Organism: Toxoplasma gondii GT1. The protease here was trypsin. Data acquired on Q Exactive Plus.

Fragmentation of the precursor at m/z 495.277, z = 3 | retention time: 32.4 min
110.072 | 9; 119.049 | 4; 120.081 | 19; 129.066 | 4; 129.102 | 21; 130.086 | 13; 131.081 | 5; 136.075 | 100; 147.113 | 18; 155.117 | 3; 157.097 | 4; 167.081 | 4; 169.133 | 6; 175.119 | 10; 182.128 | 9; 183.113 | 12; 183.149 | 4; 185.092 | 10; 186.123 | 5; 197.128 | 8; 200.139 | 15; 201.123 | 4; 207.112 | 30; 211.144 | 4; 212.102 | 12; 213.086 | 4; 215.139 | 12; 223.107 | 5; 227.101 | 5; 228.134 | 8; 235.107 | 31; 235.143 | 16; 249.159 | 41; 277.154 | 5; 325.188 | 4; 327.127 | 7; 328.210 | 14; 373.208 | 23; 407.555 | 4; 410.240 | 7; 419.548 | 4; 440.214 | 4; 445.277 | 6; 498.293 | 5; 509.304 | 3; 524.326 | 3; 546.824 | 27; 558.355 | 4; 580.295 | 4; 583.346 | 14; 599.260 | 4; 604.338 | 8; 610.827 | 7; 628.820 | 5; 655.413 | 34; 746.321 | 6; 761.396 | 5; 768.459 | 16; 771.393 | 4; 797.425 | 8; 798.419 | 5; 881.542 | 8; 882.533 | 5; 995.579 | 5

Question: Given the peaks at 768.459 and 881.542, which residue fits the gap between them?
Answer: The separation is 113.083, consistent with leucine or isoleucine (L/I) at residue mass 113.084.

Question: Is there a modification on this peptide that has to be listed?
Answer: No.

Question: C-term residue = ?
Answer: Residue: lysine (K).

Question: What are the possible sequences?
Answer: YIDPNLGKPLPEK
How sure: 0.99

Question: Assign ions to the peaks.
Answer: y1 (147.113) | y3 (373.208) | y5 (583.346) | y7 (768.459) | y8 (881.542) | y9 (995.579) | y9++ (498.293) | y10++ (546.824) | y11++ (604.338) | b2 (277.154) | y1-H2O (129.102) | y1-NH3 (130.086) | a2 (249.159) | internal PNL (325.188) | internal DPN (327.127) | internal IDPN (440.214) | imm(Y) (136.075)

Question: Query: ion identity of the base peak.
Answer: The ion imm(Y) accounts for m/z 136.075: the immonium ion of tyrosine.

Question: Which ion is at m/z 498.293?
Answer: Ion y9++ is the peak at m/z 498.293: the last 9 residues (NLGKPLPEK), charge 2+.

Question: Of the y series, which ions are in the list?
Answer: y1, y3, y5, y7, y8, y9, y10 and y11.

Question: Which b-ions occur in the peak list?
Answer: b2.